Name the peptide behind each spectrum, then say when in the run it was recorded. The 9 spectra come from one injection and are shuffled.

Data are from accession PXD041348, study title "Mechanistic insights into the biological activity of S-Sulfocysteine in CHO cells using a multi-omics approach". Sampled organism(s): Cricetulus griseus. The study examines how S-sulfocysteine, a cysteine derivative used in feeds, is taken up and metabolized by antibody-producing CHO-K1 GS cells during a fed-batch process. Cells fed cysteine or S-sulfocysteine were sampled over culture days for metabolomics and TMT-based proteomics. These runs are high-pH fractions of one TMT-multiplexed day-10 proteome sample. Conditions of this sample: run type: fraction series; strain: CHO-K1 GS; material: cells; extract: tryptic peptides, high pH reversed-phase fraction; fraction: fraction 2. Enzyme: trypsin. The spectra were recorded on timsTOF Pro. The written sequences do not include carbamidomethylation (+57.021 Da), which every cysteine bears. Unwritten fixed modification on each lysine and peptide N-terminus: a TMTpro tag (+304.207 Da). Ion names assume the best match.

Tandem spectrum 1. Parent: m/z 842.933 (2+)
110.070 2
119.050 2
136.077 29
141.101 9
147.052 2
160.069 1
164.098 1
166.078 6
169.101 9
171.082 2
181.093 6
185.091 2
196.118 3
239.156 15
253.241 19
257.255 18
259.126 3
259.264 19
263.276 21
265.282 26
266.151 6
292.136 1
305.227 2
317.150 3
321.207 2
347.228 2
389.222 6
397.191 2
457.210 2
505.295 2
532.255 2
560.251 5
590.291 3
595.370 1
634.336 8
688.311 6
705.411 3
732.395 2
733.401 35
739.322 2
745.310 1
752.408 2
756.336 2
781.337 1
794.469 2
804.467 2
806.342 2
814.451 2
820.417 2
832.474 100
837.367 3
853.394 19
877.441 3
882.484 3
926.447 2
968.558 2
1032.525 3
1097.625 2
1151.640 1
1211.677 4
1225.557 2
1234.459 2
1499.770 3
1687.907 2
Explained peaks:
| m/z | ion |
|---|---|
| 136.077 | Imm-Y |
| 266.151 | int. PPA |
| 397.191 | int. PPAM |
| 457.210 | y3 |
| 505.295 | b2 |
| 560.251 | int. PPAMY |
| 634.336 | b3 |
| 688.311 | int. PPAMYQ |
| 705.411 | a4 |
| 733.401 | b4 |
| 739.322 | y6-NH3 |
| 756.336 | y6 |
| 814.451 | b5-H2O |
| 832.474 | b5 |
| 853.394 | y7 |
| 1097.625 | b8 |
Putative peptide: AEEVVPPAMYQF
How sure: very high
Retention time: 147.5 min

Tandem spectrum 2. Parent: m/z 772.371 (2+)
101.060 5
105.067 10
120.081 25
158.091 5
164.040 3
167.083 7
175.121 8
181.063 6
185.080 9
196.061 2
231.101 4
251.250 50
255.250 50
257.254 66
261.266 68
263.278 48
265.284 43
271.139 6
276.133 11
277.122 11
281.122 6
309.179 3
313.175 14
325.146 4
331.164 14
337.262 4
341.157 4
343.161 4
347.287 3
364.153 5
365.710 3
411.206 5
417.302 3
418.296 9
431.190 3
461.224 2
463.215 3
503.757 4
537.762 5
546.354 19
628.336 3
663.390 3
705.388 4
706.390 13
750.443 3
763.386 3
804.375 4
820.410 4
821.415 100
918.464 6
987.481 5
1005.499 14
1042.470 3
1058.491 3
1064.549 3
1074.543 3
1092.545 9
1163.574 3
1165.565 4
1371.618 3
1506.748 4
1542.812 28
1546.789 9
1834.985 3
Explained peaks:
| m/z | ion |
|---|---|
| 120.081 | Imm-F |
| 276.133 | y2-H2O |
| 277.122 | y2-NH3 |
| 343.161 | int. PSSA |
| 364.153 | y3-NH3 |
| 418.296 | b1 |
| 546.354 | b2 |
| 706.390 | b3 |
| 804.375 | b4-NH3 |
| 821.415 | b4 |
| 918.464 | b5 |
| 987.481 | b6-H2O |
| 1005.499 | b6 |
| 1092.545 | b7 |
| 1163.574 | b8 |
Putative peptide: LQCDPSSASQF
How sure: very high
Retention time: 96.7 min

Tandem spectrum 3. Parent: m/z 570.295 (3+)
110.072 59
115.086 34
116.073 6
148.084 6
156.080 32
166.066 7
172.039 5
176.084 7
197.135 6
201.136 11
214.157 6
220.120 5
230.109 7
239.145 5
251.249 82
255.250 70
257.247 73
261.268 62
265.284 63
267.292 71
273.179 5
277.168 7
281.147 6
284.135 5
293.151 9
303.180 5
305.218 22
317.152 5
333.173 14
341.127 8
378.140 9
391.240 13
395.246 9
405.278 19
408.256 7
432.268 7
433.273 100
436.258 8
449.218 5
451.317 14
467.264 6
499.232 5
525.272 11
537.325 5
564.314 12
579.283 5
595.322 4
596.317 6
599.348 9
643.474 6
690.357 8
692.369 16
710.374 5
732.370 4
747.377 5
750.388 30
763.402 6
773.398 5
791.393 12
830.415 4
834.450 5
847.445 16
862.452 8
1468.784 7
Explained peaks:
| m/z | ion |
|---|---|
| 110.072 | Imm-H |
| 284.135 | y2 |
| 405.278 | a1 |
| 433.273 | b1 |
| 436.258 | int. PPQL |
| 467.264 | int. PQLQ |
| 525.272 | y4 |
| 564.314 | int. PPQLQ |
| 595.322 | int. PQLQQ |
| 690.357 | b3 |
| 692.369 | int. PPQLQQ |
| 750.388 | y6 |
| 773.398 | b4-H2O |
| 791.393 | b4 |
| 830.415 | y7-NH3 |
| 834.450 | a5 |
| 847.445 | y7 |
| 862.452 | b5 |
Putative peptide: QPCTAPPQLQQH
How sure: very high
Retention time: 64.6 min

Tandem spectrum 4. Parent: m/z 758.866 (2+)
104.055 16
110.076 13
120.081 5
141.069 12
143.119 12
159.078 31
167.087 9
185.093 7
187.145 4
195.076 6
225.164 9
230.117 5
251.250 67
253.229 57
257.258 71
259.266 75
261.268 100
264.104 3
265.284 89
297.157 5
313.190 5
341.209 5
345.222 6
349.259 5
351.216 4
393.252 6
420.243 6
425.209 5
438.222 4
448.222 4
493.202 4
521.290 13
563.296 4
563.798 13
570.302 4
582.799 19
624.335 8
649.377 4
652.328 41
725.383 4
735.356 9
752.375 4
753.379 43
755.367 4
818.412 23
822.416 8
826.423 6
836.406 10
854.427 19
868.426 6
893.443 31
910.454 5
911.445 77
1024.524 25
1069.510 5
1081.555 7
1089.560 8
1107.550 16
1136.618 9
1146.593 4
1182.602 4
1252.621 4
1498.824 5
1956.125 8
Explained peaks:
| m/z | ion |
|---|---|
| 104.055 | Imm-M |
| 264.104 | y2 |
| 420.243 | b1 |
| 493.202 | y5 |
| 521.290 | b2 |
| 624.335 | a3 |
| 652.328 | b3 |
| 725.383 | a4 |
| 735.356 | b4-H2O |
| 753.379 | b4 |
| 836.406 | b5-H2O |
| 854.427 | b5 |
| 893.443 | b6-H2O |
| 911.445 | b6 |
| 1024.524 | b7 |
| 1182.602 | b9 |
Putative peptide: DTMTTGLTGAMN
How sure: very high
Retention time: 102.9 min

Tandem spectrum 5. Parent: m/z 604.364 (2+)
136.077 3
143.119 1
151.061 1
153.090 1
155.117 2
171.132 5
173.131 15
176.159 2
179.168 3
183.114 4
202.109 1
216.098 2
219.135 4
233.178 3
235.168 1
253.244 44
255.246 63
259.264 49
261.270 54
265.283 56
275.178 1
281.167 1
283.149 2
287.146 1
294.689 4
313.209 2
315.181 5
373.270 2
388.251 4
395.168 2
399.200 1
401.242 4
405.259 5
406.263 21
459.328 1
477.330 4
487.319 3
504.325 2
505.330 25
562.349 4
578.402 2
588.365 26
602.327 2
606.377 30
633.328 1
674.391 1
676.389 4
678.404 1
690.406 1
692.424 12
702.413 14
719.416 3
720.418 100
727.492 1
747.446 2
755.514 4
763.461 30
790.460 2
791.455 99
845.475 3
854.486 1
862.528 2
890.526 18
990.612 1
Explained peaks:
| m/z | ion |
|---|---|
| 216.098 | int. TN |
| 219.135 | y2 |
| 406.263 | b1 |
| 477.330 | a2 |
| 487.319 | b2-H2O |
| 505.330 | b2 |
| 588.365 | b3-H2O |
| 606.377 | b3 |
| 692.424 | a4 |
| 702.413 | b4-H2O |
| 720.418 | b4 |
| 763.461 | a5 |
| 791.455 | b5 |
| 862.528 | a6 |
| 890.526 | b6 |
Putative peptide: TVTNAVVTV
How sure: very high
Retention time: 103.2 min

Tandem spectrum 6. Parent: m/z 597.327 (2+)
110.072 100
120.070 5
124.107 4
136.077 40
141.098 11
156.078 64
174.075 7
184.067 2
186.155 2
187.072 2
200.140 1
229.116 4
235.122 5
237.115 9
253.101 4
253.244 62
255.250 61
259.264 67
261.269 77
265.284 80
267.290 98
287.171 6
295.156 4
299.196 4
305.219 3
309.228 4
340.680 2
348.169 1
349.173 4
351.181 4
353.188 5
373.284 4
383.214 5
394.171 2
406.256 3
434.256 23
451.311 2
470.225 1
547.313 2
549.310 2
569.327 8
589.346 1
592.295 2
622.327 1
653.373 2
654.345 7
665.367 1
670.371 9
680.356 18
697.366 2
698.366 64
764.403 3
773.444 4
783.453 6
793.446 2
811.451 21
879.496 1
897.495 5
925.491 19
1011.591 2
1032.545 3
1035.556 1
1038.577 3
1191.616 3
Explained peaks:
| m/z | ion |
|---|---|
| 110.072 | Imm-H |
| 136.077 | Imm-Y |
| 156.078 | y1 |
| 434.256 | b1 |
| 569.327 | a2 |
| 670.371 | a3 |
| 680.356 | b3-H2O |
| 698.366 | b3 |
| 783.453 | a4 |
| 793.446 | b4-H2O |
| 811.451 | b4 |
| 897.495 | a5 |
| 925.491 | b5 |
| 1038.577 | b6 |
Putative peptide: EYTINIH
How sure: high
Retention time: 82.5 min

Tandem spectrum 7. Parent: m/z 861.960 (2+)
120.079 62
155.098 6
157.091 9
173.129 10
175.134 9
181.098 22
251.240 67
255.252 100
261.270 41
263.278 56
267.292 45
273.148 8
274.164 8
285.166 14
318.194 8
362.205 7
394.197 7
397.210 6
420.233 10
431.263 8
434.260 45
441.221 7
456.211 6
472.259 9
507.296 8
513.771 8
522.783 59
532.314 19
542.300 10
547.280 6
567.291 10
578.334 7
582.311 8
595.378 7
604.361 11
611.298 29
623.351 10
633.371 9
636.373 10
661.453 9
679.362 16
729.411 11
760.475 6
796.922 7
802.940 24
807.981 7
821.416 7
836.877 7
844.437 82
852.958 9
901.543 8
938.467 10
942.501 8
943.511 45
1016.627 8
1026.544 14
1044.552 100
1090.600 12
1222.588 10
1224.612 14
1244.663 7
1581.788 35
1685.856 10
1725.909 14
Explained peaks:
| m/z | ion |
|---|---|
| 120.079 | Imm-F |
| 362.205 | int. TFL |
| 434.260 | b1 |
| 582.311 | y5 |
| 679.362 | y6 |
| 729.411 | b4 |
| 844.437 | b5 |
| 852.958 | precursor-H2O²⁺ |
| 943.511 | b6 |
| 1026.544 | b7-H2O |
| 1044.552 | b7 |
Putative peptide: EPPTDVTPTFLTT
How sure: very high
Retention time: 134.1 min

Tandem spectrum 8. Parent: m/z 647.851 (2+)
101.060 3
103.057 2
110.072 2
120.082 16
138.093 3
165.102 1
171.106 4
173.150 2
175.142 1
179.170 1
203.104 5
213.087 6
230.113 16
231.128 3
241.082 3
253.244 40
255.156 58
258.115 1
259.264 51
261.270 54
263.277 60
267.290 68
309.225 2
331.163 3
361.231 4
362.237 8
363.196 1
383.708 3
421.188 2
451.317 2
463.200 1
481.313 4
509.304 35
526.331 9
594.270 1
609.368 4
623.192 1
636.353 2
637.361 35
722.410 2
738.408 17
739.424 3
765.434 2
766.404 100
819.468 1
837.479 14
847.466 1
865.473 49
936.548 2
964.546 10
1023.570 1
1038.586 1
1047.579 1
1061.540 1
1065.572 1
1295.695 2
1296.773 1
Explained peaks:
| m/z | ion |
|---|---|
| 120.082 | Imm-F |
| 213.087 | y2-NH3 |
| 230.113 | y2 |
| 331.163 | y3 |
| 362.237 | b1 |
| 481.313 | a2 |
| 509.304 | b2 |
| 609.368 | a3 |
| 637.361 | b3 |
| 738.408 | a4 |
| 766.404 | b4 |
| 837.479 | a5 |
| 847.466 | b5-H2O |
| 865.473 | b5 |
| 936.548 | a6 |
| 964.546 | b6 |
| 1047.579 | b7-H2O |
Putative peptide: GFQEVVTPN
How sure: very high
Retention time: 98.5 min

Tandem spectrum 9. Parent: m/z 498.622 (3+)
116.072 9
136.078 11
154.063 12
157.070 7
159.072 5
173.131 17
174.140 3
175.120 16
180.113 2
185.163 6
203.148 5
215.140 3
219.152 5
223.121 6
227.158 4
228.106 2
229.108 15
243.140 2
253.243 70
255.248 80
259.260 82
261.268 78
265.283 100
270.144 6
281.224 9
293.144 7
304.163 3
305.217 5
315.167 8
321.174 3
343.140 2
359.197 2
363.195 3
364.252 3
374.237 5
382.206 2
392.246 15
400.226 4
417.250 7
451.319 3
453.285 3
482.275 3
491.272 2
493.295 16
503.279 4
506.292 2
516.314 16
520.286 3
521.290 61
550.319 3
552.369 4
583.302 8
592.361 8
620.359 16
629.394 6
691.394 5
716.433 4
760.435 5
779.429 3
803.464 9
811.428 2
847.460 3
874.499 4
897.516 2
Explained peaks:
| m/z | ion |
|---|---|
| 175.120 | y1 |
| 304.163 | y2 |
| 305.217 | tag ion |
| 364.252 | a1 |
| 392.246 | b1 |
| 400.226 | y3-NH3 |
| 417.250 | y3 |
| 493.295 | a2 |
| 503.279 | b2-H2O |
| 516.314 | y4 |
| 521.290 | b2 |
| 592.361 | a3 |
| 620.359 | b3 |
| 629.394 | y5 |
| 691.394 | b4 |
| 716.433 | y6 |
| 803.464 | y7 |
| 847.460 | b6-H2O |
| 874.499 | y8 |
Putative peptide: SEVASSLVLER
How sure: very high
Retention time: 95.2 min